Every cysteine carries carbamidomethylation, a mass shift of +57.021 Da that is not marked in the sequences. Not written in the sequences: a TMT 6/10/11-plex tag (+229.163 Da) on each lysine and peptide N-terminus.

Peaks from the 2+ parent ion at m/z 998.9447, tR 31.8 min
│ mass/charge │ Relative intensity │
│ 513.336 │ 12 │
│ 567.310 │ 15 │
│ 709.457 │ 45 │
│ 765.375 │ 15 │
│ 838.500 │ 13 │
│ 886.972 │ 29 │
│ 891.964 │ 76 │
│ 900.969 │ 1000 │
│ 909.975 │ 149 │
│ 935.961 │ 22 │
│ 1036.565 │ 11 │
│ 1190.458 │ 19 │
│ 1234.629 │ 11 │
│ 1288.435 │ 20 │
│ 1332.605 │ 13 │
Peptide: EAHS[Phospho]ES[Phospho]EEPVHK (fairly confident, 90%)
Molecular formula: C73[13C]8H129N19[15N]2O33P2
Calculated monoisotopic mass: 1995.8746 Da
Share of listed intensity explained: 11%
Bond coverage: 4 of 11
Precursor neutral mass: 1995.875 Da
Peak labels: 513.336 y2; 567.310 b3; 709.457 y4; 765.375 b5-H3PO4; 838.500 y5; 1036.565 y7-H3PO4; 1190.458 b8-H3PO4; 1288.435 b8; 1332.605 y9-H3PO4

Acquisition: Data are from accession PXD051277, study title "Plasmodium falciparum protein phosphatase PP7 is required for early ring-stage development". Organism of origin: Plasmodium falciparum 3D7. The study examines the role of the calcium-dependent phosphatase PP7 in asexual blood-stage Plasmodium falciparum using a rapamycin-inducible DiCre gene disruption line. Schizonts from vehicle (DMSO) and rapamycin-treated PP7-HA:loxP parasites (five replicates each) were pooled into one TMT10plex set for phosphoproteomics, so each run mixes both conditions. Digestion protease: trypsin. Data were collected with CID fragmentation on Orbitrap Eclipse.